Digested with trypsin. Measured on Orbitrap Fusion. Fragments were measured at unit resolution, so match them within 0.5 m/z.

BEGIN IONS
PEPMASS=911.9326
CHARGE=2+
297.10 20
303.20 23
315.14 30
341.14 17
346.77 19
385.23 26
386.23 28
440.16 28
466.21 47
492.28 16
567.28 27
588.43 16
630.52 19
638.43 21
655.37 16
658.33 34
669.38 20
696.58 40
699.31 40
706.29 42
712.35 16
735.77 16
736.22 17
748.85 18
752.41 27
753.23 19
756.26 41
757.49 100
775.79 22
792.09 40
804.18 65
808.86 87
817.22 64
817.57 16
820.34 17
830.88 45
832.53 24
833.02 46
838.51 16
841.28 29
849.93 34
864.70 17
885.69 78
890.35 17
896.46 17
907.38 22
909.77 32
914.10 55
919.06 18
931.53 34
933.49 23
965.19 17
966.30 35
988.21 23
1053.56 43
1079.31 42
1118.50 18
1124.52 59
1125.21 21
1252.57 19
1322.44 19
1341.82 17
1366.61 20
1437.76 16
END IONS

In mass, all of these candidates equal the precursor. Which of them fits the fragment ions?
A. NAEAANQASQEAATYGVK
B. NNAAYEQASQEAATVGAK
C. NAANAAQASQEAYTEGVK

Option A. Matching b and y ions: 14 for A, 0 for B and 5 for C.

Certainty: 99%
Peak labels:
y3	303.20
y4	466.21
y5	567.28
y6	638.43
y8	838.51
y9	966.30
y10	1053.56
y11	1124.52
y12	1252.57
y13	1366.61
y14	1437.76
b3	315.14
b4	386.23
b7	699.31
y8-18	820.34
b3-18	297.10
b5-17	440.16
b8-18	752.41